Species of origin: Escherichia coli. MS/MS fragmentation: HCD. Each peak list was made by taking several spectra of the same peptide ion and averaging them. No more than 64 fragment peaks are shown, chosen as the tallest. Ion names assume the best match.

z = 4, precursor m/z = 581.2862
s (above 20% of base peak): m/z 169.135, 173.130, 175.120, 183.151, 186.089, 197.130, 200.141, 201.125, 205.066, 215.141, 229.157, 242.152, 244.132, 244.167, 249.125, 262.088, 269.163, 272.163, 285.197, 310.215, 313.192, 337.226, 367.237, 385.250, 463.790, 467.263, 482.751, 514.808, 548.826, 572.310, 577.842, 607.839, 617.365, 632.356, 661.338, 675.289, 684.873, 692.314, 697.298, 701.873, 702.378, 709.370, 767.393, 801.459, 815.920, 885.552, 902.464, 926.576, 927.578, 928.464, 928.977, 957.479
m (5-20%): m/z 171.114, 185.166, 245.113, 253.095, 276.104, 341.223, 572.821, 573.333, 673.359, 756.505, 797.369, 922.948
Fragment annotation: 175.120 y1+, 186.089 b2+, 514.808 y8++, 607.839 y10++, 673.359 y11++, 675.289 b8-NH3+, 692.314 b8+, 701.873 y12++, 702.378 y12++ isotope, 767.393 y13++, 815.920 y14++
Interpretation: ANSGHPGAPMGMADIAEVVWRR
Confidence in the match: fairly high, 90%
Chemical formula: C99H156N32O29S2
Theoretical neutral mass: 2321.1157 Da
Matched intensity: 23%
Cleavages seen: 8 of 21